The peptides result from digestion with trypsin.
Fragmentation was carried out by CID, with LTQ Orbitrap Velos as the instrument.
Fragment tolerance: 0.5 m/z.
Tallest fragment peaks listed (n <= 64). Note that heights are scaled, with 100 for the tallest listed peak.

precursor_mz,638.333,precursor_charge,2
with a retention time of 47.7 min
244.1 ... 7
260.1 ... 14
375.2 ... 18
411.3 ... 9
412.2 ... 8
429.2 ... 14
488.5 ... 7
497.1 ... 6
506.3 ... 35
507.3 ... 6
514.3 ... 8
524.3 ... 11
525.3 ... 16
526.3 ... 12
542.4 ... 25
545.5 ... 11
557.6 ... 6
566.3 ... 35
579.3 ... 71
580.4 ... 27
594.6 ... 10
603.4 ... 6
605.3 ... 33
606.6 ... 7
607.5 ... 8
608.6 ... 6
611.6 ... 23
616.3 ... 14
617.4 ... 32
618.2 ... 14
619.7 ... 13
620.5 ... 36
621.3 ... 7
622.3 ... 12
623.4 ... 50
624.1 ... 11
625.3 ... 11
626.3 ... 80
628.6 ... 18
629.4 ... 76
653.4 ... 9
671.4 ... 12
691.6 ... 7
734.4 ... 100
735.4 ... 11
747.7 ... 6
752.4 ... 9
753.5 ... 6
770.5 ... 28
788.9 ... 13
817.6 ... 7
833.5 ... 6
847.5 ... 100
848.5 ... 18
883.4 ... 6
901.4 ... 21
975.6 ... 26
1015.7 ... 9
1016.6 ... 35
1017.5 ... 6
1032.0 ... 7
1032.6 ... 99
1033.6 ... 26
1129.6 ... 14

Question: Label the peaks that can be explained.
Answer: 260.1 = y2, 375.2 = y3, 506.3 = y4, 605.3 = y5, 734.4 = y6, 847.5 = y7, 975.6 = y8, 1032.6 = y9, 566.3 = y10^2+, 244.1 = b3, 429.2 = b5, 542.4 = b6, 671.4 = b7, 770.5 = b8, 901.4 = b9, 1016.6 = b10, 1129.6 = b11, 411.3 = b5-H2O, 524.3 = b6-H2O, 525.3 = b6-NH3, 653.4 = b7-H2O, 752.4 = b8-H2O, 883.4 = b9-H2O, 514.3 = a6, 629.4 = precursor-H2O^2+, 507.3 = y4 M+1, 735.4 = y6 M+1, 848.5 = y7 M+1, 1017.5 = b10 M+1, 1033.6 = y9 M+1

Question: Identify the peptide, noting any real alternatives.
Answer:
1) SGVGQIEVMDLK	0.99

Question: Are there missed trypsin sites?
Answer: Zero missed sites.